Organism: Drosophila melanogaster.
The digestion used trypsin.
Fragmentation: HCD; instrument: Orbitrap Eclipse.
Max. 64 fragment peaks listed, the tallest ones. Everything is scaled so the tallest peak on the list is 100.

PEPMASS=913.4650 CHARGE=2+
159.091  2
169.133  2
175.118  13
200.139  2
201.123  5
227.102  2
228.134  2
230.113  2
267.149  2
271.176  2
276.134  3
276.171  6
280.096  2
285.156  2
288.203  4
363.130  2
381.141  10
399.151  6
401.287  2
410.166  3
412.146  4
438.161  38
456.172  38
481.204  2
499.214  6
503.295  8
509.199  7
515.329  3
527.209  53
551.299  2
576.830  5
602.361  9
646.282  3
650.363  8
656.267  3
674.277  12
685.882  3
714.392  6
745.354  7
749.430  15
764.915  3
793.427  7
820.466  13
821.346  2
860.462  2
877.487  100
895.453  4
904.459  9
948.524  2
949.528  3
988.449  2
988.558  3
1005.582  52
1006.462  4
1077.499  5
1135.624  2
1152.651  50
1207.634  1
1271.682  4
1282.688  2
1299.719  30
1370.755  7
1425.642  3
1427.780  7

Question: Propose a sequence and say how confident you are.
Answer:
1. (-17.03)-QEGTGAFFKGAFSNILR, 0.99

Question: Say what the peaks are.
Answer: y1 175.118 | y2 288.203 | y3 401.287 | y4 515.329 | y5 602.361 | y6 749.430 | y7 820.466 | y8 877.487 | y9 1005.582 | y9^2 503.295 | y10 1152.651 | y10^2 576.830 | y11 1299.719 | y11^2 650.363 | y12 1370.755 | y12^2 685.882 | y13 1427.780 | y13^2 714.392 | y14^2 764.915 | y15^2 793.427 | b4 399.151 | b5 456.172 | b6 527.209 | b7 674.277 | b8 821.346 | b10 1006.462 | b11 1077.499 | b14 1425.642 | y2-17 271.176 | y8-17 860.462 | y9-17 988.558 | y10-17 1135.624 | y11-17 1282.688 | b3-18 280.096 | b4-18 381.141 | b5-18 438.161 | b6-18 509.199 | b7-18 656.267 | b10-18 988.449 | a6 499.214 | a7 646.282 | p-18^2 904.459 | int(NI-28) 200.139 | int(NI) 228.134 | int(TGA) 230.113 | int(GAF) 276.134 | int(FK) 276.171

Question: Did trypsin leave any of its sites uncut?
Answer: The enzyme failed to cut after K9, giving a count of 1.